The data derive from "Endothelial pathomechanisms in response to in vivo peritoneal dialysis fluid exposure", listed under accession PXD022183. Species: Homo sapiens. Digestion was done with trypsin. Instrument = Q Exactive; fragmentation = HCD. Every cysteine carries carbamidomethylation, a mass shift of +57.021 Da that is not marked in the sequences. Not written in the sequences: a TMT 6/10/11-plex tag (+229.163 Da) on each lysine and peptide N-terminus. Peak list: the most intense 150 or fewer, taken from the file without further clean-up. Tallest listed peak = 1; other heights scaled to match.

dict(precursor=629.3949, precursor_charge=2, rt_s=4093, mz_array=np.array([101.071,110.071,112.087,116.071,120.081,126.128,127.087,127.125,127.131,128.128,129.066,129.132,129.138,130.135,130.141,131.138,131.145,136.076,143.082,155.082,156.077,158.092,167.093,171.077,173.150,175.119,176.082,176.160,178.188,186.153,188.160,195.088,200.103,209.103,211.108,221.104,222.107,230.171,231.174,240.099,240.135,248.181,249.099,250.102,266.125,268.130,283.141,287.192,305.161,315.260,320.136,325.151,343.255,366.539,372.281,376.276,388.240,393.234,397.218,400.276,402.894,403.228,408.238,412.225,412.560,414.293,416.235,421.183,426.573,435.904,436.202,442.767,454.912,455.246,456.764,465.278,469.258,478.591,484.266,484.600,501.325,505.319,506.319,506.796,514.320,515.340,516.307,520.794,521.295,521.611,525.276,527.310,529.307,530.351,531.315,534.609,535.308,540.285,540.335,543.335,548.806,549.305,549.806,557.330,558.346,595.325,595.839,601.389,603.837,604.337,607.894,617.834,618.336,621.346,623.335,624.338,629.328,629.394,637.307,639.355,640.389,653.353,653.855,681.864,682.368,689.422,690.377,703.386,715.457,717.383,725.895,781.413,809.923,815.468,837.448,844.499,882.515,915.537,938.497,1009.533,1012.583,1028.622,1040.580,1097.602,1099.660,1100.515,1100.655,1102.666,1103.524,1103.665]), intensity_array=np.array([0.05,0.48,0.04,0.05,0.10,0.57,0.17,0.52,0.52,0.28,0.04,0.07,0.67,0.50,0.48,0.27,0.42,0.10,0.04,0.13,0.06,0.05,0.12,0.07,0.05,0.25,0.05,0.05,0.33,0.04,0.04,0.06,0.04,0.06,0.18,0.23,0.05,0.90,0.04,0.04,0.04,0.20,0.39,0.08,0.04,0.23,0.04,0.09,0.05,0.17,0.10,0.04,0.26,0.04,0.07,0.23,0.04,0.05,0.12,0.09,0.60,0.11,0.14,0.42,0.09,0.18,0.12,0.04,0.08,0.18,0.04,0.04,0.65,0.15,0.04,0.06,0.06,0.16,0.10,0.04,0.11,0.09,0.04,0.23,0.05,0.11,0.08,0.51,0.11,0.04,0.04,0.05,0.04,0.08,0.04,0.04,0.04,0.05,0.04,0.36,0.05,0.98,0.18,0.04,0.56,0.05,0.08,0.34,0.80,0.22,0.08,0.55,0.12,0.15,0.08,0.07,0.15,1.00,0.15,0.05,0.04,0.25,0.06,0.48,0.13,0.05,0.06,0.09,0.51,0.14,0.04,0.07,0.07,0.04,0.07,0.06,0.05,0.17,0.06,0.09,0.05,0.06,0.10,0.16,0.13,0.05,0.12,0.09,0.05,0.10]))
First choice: IAEPLEK
Estimated confidence: doubtful
Observed mass: 1256.775 Da
Fragment assignments: 126.128 [reporter]; 127.125 [reporter]; 127.131 [reporter]; 128.128 [reporter]; 129.132 [reporter]; 129.138 [reporter]; 130.135 [reporter]; 130.141 [reporter]; 131.138 [reporter]; 131.145 [reporter]; 230.171 [whole tag]; 231.174 [whole tag M+1]; 315.260 [a1]; 343.255 [b1]; 376.276 [y1]; 414.293 [b2]; 505.319 [y2]; 506.319 [y2 M+1]; 515.340 [a3]; 543.335 [b3]; 629.394 [prec^2]; 640.389 [b4]; 715.457 [y4]; 844.499 [y5]; 882.515 [b6]; 915.537 [y6]